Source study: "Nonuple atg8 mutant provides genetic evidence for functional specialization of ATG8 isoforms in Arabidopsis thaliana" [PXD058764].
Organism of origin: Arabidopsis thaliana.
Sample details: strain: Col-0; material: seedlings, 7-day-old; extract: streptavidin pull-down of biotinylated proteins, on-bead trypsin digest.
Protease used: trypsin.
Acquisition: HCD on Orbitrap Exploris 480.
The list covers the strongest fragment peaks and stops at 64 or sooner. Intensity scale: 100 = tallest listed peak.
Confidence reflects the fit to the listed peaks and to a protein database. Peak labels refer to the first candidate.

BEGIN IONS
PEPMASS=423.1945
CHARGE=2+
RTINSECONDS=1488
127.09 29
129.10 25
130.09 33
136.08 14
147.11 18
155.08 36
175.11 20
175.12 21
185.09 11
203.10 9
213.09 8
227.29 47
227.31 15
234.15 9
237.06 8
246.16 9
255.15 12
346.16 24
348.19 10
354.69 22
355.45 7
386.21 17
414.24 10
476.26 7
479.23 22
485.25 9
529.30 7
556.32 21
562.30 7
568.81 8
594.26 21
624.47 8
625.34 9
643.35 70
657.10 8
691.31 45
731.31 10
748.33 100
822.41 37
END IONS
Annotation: 147.11 y1, 234.15 y2, 348.19 y3, 479.23 y4, 594.26 y5, 691.31 y6, 346.16 y6^2+, 748.33 y7, 155.08 b2, 129.10 y1-18, 130.09 y1-17, 731.31 y7-17, 127.09 a2, 185.09 internal-PD-28, 213.09 internal-PD
Ranking:
#1 PGPDMNSK [99%]
Molecular formula: C34H56N10O13S; Cleavages seen: 7 of 7; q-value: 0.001; Neutral mass: 844.374 Da; Residues whose order the peaks leave open: none